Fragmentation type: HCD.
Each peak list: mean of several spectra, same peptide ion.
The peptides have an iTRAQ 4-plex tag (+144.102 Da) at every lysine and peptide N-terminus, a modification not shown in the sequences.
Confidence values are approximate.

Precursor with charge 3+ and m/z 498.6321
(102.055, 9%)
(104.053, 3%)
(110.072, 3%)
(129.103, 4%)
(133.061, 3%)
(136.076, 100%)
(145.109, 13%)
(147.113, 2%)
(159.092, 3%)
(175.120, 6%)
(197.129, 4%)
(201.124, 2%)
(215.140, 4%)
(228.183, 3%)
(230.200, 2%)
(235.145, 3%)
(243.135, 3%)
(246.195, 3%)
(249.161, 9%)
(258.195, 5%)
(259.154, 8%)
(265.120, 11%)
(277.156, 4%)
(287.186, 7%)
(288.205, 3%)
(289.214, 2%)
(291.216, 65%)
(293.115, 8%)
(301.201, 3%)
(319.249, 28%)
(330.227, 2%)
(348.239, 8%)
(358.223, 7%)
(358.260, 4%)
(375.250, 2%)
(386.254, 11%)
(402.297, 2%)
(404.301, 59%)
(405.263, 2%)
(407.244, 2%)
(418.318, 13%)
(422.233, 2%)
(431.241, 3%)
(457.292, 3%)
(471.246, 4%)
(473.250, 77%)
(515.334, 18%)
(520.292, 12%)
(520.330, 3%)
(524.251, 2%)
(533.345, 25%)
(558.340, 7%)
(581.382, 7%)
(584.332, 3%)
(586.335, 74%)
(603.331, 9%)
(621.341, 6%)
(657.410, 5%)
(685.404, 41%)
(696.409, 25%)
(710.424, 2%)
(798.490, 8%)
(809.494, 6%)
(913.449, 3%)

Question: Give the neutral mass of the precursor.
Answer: Using (m/z − 1.00728) × 3, the mass is 1492.874 Da.

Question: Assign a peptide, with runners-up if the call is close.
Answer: NVDLVLYELK
Confidence: 99%

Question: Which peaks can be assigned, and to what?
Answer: 291.22 y1, 404.30 y2, 533.35 y3, 696.41 y4, 809.49 y5, 259.15 b1, 358.22 b2, 473.25 b3, 586.34 b4, 685.40 b5, 798.49 b6, 515.33 y3-H2O, 330.23 a2, 558.34 a4, 657.41 a5, 215.14 EL-CO internal, 243.14 EL internal, 249.16 LY-CO internal, 265.12 YE-CO internal, 277.16 LY internal, 293.12 YE internal, 102.06 immonium E, 136.08 immonium Y, 145.11 tag ion

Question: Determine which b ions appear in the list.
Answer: b1, b2, b3, b4, b5 and b6.